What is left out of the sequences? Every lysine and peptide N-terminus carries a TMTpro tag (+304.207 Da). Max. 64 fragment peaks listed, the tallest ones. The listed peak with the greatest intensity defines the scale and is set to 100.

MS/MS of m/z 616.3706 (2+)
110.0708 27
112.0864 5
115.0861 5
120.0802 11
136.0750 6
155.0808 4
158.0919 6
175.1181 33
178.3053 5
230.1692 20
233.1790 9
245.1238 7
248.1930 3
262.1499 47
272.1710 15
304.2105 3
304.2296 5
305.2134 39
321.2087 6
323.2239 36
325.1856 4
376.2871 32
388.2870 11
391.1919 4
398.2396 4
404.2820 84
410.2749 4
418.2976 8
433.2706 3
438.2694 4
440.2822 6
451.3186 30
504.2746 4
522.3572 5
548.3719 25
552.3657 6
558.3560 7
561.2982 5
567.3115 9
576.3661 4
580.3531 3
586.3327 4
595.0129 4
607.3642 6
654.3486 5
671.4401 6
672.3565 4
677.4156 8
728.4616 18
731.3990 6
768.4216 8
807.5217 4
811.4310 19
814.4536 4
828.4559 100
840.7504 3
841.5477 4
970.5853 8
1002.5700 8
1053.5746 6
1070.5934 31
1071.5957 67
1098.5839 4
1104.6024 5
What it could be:
#1 VPGLGLESR (almost certain, 99%)
Mods: only the fixed ones
Calculated mass: 1230.7257 Da
Precursor error: +0.8 ppm
Protein's organism: Mus musculus
Neutral mass: 1230.727 Da
Residues whose order the peaks leave open: none
Explained peaks: 175.1181: y1 | 262.1499: y2 | 391.1919: y3 | 504.2746: y4 | 561.2982: y5 | 731.3990: y7 | 828.4559: y8 | 404.2820: b1 | 558.3560: b3 | 671.4401: b4 | 728.4616: b5 | 841.5477: b6 | 970.5853: b7 | 158.0919: y1-17 | 245.1238: y2-17 | 811.4310: y8-17 | 376.2871: a1 | 607.3642: precursor-18(2+) | 155.0808: internal PG | 325.1856: internal PGLG | 438.2694: internal PGLGL | 567.3115: internal PGLGLE | 112.0864: Imm-R-17 | 305.2134: whole tag

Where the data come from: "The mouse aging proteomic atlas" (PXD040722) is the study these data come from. Sample origin: Mus musculus. Experimental condition: strain: C57BL/6J; genotype: wild type; mixed in run: ages 6, 15, 24 and 30 months. Enzymatic digestion was performed using trypsin. For these measurements the instrument was Orbitrap Fusion Lumos.